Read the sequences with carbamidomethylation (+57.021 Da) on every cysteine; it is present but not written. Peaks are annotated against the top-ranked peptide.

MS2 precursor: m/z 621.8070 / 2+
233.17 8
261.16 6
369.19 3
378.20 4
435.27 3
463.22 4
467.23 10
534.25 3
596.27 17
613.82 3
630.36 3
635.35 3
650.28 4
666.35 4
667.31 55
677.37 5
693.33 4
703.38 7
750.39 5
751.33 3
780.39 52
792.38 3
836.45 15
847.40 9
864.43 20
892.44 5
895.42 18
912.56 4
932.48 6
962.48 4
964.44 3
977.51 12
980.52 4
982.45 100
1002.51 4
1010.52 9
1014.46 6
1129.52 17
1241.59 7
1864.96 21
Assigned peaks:
467.23 y3
596.27 y4
667.31 y5
780.39 y6
895.42 y7
982.45 y8
1129.52 y9
261.16 b2
463.22 b4
650.28 y5-NH3
964.44 y8-H2O
233.17 a2
First choice: LFSDIAEYER
How sure: 99%
Could also be: -
Modifications: none
Formula: C56H83N13O19
Precursor mass error: +5.3 ppm
Cleavages seen: 7 of 9
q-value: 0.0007

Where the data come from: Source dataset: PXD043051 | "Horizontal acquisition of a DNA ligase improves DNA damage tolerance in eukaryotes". This one is from Adineta vaga. The sample: material: whole animal soluble protein extract. Proteins were cut into peptides with trypsin. The spectra were recorded on timsTOF Pro.